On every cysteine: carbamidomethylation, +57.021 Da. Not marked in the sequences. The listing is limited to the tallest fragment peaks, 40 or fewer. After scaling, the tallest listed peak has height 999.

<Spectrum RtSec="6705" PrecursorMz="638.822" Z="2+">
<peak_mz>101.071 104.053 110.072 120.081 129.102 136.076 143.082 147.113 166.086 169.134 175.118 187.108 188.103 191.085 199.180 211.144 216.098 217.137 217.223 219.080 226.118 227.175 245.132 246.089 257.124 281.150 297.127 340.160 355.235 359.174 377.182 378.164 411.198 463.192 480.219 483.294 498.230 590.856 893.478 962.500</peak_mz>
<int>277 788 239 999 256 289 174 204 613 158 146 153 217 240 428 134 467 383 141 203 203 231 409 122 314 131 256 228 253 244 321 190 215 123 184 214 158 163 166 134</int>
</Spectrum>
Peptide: LIQQPQNASMF - 99%
PTMs: none | Elemental formula: C56H89N15O17S | Calculated mass: 1275.6282 Da | Matched intensity: 46% | Bond coverage: 6 of 10 | Taxon: Homo sapiens | Peptide ends: one end was not made by the enzyme
Assigned peaks: 101.071 immonium Q; 104.053 immonium M; 120.081 immonium F; 166.086 y1; 199.180 a2; 227.175 b2; 297.127 y2; 340.160 PQN internal; 355.235 b3; 411.198 PQNA internal; 483.294 b4; 498.230 PQNAS internal; 893.478 b8; 962.500 b9-18

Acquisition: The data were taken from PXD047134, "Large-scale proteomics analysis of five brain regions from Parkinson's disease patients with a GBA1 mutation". Taxonomy: Homo sapiens. Sample details: material: brain tissue; clinical group: control. Cleavage enzyme: trypsin. Acquisition details: instrument Q Exactive HF, fragmentation HCD.